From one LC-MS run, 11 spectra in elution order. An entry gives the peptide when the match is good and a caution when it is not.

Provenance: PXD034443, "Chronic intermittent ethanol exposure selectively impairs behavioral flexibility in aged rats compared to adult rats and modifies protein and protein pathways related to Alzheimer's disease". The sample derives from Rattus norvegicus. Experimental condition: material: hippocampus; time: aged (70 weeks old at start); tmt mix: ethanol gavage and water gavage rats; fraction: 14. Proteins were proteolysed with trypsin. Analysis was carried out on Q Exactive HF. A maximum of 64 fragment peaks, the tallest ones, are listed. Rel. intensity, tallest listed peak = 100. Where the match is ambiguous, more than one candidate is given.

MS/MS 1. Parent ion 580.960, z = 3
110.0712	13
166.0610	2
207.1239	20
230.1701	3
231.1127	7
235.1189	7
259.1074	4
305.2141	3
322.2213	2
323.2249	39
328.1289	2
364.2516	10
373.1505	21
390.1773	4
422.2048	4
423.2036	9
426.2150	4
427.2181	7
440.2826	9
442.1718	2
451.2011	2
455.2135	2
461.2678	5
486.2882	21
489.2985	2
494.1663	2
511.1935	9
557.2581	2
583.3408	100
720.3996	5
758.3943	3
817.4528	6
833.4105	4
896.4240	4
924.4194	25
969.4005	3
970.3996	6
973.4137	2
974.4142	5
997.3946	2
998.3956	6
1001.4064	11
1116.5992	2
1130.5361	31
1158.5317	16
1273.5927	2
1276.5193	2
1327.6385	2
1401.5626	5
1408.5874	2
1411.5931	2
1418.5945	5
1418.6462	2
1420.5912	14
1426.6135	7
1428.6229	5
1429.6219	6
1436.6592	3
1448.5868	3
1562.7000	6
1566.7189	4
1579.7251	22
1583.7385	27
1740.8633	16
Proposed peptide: unassigned
Neutral mass: 1739.858 Da

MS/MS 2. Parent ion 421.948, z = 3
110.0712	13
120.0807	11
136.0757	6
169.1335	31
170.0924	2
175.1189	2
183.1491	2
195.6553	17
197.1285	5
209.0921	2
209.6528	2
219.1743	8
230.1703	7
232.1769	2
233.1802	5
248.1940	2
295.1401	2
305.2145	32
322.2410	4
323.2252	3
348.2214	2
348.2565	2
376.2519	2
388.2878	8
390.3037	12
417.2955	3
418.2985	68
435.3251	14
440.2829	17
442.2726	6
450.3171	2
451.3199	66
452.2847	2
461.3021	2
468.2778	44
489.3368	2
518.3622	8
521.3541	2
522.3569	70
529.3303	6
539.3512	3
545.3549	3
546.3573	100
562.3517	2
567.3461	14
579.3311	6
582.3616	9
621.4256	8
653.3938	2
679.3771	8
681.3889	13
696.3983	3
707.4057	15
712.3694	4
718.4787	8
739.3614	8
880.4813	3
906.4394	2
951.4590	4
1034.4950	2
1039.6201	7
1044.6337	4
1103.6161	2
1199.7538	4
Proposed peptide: unidentified
Neutral mass: 1262.822 Da

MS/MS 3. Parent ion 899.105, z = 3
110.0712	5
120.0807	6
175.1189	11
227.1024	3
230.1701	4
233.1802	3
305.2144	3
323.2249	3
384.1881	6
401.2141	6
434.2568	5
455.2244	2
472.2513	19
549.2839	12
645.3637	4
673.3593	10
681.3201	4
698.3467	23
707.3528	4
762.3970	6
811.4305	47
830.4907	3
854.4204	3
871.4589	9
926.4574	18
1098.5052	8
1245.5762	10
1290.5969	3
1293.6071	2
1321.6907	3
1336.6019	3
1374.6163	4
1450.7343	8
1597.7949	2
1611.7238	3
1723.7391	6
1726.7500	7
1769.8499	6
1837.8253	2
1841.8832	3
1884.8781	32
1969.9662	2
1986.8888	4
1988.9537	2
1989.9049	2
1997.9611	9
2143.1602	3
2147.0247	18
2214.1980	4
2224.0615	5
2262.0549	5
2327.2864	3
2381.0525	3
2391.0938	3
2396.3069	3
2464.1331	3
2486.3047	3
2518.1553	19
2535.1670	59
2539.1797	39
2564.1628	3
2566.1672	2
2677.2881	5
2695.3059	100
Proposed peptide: unidentified
Neutral mass: 2694.293 Da

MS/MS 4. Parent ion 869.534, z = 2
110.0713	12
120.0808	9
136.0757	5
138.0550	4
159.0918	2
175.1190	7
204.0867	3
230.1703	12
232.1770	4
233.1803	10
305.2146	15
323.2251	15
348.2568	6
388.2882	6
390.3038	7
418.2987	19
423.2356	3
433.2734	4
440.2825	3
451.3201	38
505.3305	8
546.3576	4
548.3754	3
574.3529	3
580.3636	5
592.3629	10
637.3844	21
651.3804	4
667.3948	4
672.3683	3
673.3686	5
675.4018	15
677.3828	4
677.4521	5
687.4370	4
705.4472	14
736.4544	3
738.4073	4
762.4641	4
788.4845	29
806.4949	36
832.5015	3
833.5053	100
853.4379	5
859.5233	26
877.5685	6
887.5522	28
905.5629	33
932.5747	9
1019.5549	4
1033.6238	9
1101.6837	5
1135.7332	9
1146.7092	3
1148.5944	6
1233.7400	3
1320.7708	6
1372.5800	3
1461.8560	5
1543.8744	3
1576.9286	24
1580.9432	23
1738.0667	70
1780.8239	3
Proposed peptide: (tmtpro)-ISSIALTAPEK(tmtpro) 40%; else (tmtpro)-SISIALTAPEK(tmtpro) 30%; else other 30%
Neutral mass: 1737.053 Da
Fragment ions for the first candidate: 305.2146 cleaved tag; 390.3038 a1; 418.2987 b1; 451.3201 y1; 505.3305 b2; 574.3529 b3-H2O; 580.3636 y2; 592.3629 b3; 677.4521 a4; 687.4370 b4-H2O; 705.4472 b4; 1033.6238 y7; 1146.7092 y8; 1233.7400 y9; 1320.7708 y10; 1738.0667 p

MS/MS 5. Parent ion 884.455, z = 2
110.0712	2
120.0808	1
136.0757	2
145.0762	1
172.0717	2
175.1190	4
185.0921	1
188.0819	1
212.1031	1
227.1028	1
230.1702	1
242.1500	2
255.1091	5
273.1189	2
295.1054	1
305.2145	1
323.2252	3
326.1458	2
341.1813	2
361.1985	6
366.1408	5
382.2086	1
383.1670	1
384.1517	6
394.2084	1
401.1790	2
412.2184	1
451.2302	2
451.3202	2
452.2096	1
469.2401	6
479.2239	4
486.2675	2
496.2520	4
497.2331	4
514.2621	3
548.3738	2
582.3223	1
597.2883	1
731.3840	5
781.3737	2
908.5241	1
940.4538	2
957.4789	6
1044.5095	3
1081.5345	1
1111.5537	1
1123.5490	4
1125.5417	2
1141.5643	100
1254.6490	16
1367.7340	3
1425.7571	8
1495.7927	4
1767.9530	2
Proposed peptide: not identified
Neutral mass: 1766.895 Da

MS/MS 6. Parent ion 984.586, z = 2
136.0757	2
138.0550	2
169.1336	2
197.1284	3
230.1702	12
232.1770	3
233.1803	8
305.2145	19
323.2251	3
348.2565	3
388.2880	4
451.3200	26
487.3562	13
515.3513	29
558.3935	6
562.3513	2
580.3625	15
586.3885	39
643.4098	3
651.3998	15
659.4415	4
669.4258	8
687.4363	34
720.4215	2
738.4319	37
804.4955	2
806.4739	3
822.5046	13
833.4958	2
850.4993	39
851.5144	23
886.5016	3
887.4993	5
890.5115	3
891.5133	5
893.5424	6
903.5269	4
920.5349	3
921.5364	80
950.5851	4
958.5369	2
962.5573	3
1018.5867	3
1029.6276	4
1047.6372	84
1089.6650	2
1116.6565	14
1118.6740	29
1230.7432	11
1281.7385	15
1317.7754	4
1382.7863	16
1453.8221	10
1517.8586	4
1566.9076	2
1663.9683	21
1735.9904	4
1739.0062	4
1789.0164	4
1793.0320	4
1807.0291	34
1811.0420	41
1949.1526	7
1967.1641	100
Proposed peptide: not identified
Neutral mass: 1967.157 Da

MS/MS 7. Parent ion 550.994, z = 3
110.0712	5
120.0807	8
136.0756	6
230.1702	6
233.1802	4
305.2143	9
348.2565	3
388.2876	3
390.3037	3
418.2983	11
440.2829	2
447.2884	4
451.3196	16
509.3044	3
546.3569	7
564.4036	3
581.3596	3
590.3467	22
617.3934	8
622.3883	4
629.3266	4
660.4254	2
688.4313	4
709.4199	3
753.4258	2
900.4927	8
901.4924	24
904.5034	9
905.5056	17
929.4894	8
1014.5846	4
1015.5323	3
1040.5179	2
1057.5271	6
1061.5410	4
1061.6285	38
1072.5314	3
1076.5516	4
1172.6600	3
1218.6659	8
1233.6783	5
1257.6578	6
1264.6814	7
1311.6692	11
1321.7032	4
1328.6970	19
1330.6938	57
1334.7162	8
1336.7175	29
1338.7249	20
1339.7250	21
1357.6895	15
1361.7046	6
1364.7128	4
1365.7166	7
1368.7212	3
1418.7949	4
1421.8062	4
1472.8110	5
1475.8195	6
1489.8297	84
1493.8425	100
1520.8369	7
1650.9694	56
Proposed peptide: not identified
Neutral mass: 1649.960 Da

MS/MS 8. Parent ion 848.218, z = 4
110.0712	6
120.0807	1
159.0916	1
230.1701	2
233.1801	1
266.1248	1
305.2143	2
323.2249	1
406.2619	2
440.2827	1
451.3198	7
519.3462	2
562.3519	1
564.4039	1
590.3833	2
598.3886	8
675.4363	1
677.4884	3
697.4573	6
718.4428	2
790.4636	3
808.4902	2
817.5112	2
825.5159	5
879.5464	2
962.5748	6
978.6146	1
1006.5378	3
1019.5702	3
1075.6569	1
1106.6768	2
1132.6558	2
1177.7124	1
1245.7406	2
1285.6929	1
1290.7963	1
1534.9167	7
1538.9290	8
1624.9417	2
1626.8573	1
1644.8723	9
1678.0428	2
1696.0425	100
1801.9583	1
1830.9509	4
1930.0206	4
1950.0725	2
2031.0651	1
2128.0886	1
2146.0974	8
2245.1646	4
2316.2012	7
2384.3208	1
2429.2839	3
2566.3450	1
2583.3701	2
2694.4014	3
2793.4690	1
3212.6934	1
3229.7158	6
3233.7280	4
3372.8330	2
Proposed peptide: not identified
Neutral mass: 3388.843 Da

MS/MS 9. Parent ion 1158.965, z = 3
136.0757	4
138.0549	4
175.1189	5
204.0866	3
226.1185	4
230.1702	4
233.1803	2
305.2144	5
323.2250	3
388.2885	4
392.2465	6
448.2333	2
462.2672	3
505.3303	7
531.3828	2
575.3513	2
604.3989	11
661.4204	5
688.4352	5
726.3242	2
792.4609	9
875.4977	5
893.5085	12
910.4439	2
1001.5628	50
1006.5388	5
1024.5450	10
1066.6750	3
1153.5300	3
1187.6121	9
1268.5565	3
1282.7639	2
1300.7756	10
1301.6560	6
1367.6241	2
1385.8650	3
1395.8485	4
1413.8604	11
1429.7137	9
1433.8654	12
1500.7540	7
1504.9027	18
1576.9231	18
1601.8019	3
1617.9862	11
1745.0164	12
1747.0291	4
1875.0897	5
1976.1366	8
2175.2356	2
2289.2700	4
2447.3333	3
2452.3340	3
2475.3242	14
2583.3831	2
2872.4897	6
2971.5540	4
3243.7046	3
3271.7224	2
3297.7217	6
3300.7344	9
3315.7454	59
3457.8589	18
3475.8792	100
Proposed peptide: no peptide assigned
Neutral mass: 3473.873 Da

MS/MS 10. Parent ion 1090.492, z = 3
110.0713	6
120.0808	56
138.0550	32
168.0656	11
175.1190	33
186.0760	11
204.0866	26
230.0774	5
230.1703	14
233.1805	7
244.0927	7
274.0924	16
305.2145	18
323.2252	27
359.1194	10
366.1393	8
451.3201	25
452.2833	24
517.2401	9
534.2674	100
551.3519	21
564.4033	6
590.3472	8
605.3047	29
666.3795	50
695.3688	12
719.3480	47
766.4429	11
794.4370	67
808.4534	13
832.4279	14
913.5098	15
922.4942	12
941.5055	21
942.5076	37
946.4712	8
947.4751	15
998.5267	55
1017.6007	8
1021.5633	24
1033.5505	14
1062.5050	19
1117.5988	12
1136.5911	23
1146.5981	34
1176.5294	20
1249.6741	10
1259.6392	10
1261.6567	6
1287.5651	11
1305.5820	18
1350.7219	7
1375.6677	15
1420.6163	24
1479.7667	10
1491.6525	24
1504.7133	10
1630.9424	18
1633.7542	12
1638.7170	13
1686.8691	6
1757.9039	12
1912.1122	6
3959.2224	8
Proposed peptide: no peptide assigned
Neutral mass: 3268.454 Da

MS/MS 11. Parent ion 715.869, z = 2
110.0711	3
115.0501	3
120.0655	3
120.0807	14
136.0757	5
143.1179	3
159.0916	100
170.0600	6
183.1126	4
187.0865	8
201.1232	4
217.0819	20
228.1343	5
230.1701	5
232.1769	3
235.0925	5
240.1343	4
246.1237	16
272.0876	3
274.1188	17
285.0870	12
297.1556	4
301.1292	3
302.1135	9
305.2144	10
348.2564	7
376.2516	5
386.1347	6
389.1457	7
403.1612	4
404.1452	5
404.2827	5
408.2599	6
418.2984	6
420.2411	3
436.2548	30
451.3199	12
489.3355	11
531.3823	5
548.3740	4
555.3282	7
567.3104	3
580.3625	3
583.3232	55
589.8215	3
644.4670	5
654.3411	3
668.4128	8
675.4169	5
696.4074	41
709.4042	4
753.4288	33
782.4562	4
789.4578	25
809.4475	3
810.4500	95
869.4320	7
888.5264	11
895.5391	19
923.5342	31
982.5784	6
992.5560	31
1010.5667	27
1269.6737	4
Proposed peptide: unidentified
Neutral mass: 1429.723 Da